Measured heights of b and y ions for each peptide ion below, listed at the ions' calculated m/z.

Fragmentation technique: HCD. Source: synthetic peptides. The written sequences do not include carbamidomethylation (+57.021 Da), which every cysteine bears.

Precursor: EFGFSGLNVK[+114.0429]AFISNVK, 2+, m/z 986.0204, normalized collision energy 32
m/z 147.1128 (18) = y1
m/z 246.1812 (21) = y2
m/z 277.1183 (8) = b2
m/z 334.1397 (33) = b3
m/z 360.2242 (19) = y3
m/z 447.2562 (81) = y4
m/z 560.3402 (48) = y5
m/z 617.3511 (10) = y10 2+
m/z 707.4086 (40) = y6
m/z 738.3457 (11) = b7
m/z 745.9199 (8) = y13 2+
m/z 778.4457 (91) = y7
m/z 951.4570 (9) = b9
m/z 1020.5837 (100) = y8
m/z 1119.6521 (40) = y9
m/z 1233.6949 (77) = y10
m/z 1346.7791 (18) = y11
m/z 1403.8005 (46) = y12
m/z 1490.8325 (42) = y13

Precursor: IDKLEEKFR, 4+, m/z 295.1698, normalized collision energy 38
m/z 175.1190 (66) = y1
m/z 225.6448 (3) = y3 2+
m/z 322.1874 (100) = y2
m/z 354.6874 (1) = y5 2+
m/z 357.2133 (9) = b3
m/z 411.2294 (2) = y6 2+
m/z 450.2823 (33) = y3
m/z 579.3250 (30) = y4
m/z 708.3675 (33) = y5
m/z 821.4516 (6) = y6

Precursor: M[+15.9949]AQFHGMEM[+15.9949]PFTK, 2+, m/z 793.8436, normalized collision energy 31
m/z 147.1128 (34) = y1
m/z 219.0798 (24) = b2
m/z 248.1605 (78) = y2
m/z 347.1384 (71) = b3
m/z 395.2289 (7) = y3
m/z 474.6888 (7) = b8 2+
m/z 492.2816 (100) = y4
m/z 494.2068 (8) = b4
m/z 547.2439 (35) = y9 2+
m/z 548.2065 (23) = b9 2+
m/z 631.2657 (29) = b5
m/z 639.3171 (9) = y5
m/z 684.8074 (21) = y11 2+
m/z 688.2872 (8) = b6
m/z 720.3259 (12) = y12 2+
m/z 819.3276 (8) = b7
m/z 899.4001 (11) = y7
m/z 948.3702 (30) = b8
m/z 956.4216 (73) = y8
m/z 1093.4805 (53) = y9
m/z 1095.4056 (61) = b9
m/z 1240.5490 (29) = y10

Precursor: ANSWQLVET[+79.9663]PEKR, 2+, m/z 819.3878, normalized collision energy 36
m/z 175.1190 (27) = y1
m/z 186.0873 (34) = b2
m/z 273.1194 (29) = b3
m/z 303.2139 (33) = y2
m/z 529.3093 (100) = y4
m/z 700.3413 (5) = b6
m/z 938.4343 (15) = y7
m/z 1051.5183 (9) = y8

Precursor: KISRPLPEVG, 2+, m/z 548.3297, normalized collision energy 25
m/z 175.1077 (15) = y2
m/z 242.1863 (4) = b2
m/z 348.2318 (1) = b6 2+
m/z 396.7581 (4) = b7 2+
m/z 401.2031 (19) = y4
m/z 461.2794 (53) = b8 2+
m/z 485.3195 (5) = b4
m/z 510.8137 (100) = b9 2+
m/z 582.3722 (1) = b5
m/z 611.3399 (3) = y6
m/z 695.4563 (25) = b6
m/z 767.4410 (1) = y7
m/z 854.4730 (25) = y8
m/z 921.5516 (25) = b8
m/z 967.5571 (18) = y9

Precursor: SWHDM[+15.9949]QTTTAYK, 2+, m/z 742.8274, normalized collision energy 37
m/z 147.1128 (100) = y1
m/z 274.1186 (14) = b2
m/z 310.1761 (96) = y2
m/z 381.2133 (38) = y3
m/z 411.1775 (46) = b3
m/z 482.2609 (24) = y4
m/z 526.2045 (43) = b4
m/z 583.3086 (18) = y5
m/z 606.2717 (32) = y10 2+
m/z 673.2399 (9) = b5
m/z 684.3563 (20) = y6
m/z 801.2985 (10) = b6
m/z 812.4149 (9) = y7
m/z 902.3461 (18) = b7
m/z 959.4503 (12) = y8
m/z 1074.4772 (12) = y9
m/z 1104.4415 (5) = b9
m/z 1211.5361 (7) = y10

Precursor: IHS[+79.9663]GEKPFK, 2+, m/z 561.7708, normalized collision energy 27
m/z 147.1128 (28) = y1
m/z 251.1503 (89) = b2
m/z 391.2340 (42) = y3
m/z 418.1486 (8) = b3
m/z 505.2288 (100) = y8 2+
m/z 604.2126 (16) = b5
m/z 705.3930 (16) = y6
m/z 732.3076 (13) = b6
m/z 872.3914 (74) = y7
m/z 976.4288 (10) = b8

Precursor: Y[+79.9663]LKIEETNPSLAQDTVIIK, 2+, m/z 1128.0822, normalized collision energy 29
m/z 147.1128 (20) = y1
m/z 260.1969 (43) = y2
m/z 357.1210 (5) = b2
m/z 373.2809 (44) = y3
m/z 485.2160 (27) = b3
m/z 573.3970 (27) = y5
m/z 598.3000 (30) = b4
m/z 727.3426 (28) = b5
m/z 816.4825 (12) = y7
m/z 856.3852 (12) = b6
m/z 887.5197 (26) = y8
m/z 950.0253 (30) = y17 2+
m/z 957.4329 (10) = b7
m/z 1071.4758 (64) = b8
m/z 1184.6885 (100) = y11
m/z 1298.7314 (9) = y12
m/z 1439.6818 (9) = b12
m/z 1528.8217 (11) = y14
m/z 1657.8643 (27) = y15
m/z 1682.7673 (8) = b14

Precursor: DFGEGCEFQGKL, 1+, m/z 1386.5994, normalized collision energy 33
m/z 260.1969 (39) = y2
m/z 263.1026 (36) = b2
m/z 317.2183 (84) = y3
m/z 320.1241 (32) = b3
m/z 445.2769 (75) = y4
m/z 449.1667 (45) = b4
m/z 506.1881 (43) = b5
m/z 592.3453 (100) = y5
m/z 666.2188 (32) = b6
m/z 721.3879 (20) = y6
m/z 795.2614 (76) = b7
m/z 881.4186 (16) = y7
m/z 938.4400 (46) = y8
m/z 942.3298 (27) = b8
m/z 1070.3884 (15) = b9
m/z 1124.5040 (18) = y10

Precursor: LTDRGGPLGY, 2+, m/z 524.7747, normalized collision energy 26
m/z 182.0812 (39) = y1
m/z 215.1390 (7) = b2
m/z 239.1026 (84) = y2
m/z 349.1850 (10) = b7 2+
m/z 405.7271 (8) = b8 2+
m/z 434.2378 (12) = b9 2+
m/z 449.2395 (6) = y4
m/z 468.2327 (2) = y9 2+
m/z 486.2671 (3) = b4
m/z 506.2609 (1) = y5
m/z 543.2885 (2) = b5
m/z 600.3100 (14) = b6
m/z 697.3628 (8) = b7
m/z 719.3835 (2) = y7
m/z 810.4468 (100) = b8
m/z 834.4105 (21) = y8
m/z 867.4683 (49) = b9
m/z 935.4581 (13) = y9

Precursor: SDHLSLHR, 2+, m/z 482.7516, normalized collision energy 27
m/z 175.1190 (18) = y1
m/z 203.0663 (2) = b2
m/z 312.1779 (9) = y2
m/z 340.1252 (35) = b3
m/z 381.7221 (100) = y6 2+
m/z 425.2619 (5) = y3
m/z 439.2356 (8) = y7 2+
m/z 453.2092 (14) = b4
m/z 512.2939 (59) = y4
m/z 540.2413 (5) = b5
m/z 625.3780 (48) = y5
m/z 653.3253 (4) = b6
m/z 762.4370 (6) = y6
m/z 790.3842 (4) = b7